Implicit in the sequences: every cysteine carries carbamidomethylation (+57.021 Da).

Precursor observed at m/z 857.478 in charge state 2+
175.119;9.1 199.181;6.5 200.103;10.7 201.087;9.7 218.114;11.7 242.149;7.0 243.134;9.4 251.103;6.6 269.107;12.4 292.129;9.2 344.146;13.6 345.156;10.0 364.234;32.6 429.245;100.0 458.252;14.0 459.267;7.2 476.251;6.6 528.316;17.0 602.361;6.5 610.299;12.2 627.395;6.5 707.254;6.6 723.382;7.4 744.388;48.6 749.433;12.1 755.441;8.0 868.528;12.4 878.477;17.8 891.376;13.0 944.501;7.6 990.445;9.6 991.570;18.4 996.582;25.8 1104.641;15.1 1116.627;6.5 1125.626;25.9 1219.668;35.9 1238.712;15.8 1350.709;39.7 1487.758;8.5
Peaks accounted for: y4 429.25; y5 528.32; y7 755.44; y8 868.53; y10 996.58; y11 1125.63; y12 1238.71; b3 242.15; b5 476.25
Candidates, best first:
1) AGLSFLEGALQVVPNAK, 0.99
Formula: C78H128N20O23
Matched intensity: 33%
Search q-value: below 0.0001
Protein match: Uracil phosphoribosyltransferase (upp, O67914)
Observed mass: 1712.941 Da
Order not fixed by the main ion series: A1-L3, S4-F5, G8-A9, Q11-V12, P14-K17
Likely co-fragmented peptide: IIHMDLLEFSNIIR, 2+, precursor 857.47. Ions: y1 175.12; b3 364.23; y5 602.36; b5 610.30; b6 723.38; y6 749.43; y7 878.48; y9 1104.64; y10 1219.67; y11 1350.71

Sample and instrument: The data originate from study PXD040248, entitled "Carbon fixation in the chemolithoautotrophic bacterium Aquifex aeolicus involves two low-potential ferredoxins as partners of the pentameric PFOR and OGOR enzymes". The sample under study is from Aquifex aeolicus. The sample: strain: VF5; material: cells; medium: SME mineral medium with thiosulfate under H2/CO2; time: late exponential phase; extract: total protein extract (5% SDS), S-Trap digestion. Digestion enzyme: trypsin. Spectra were recorded on Q Exactive using HCD fragmentation.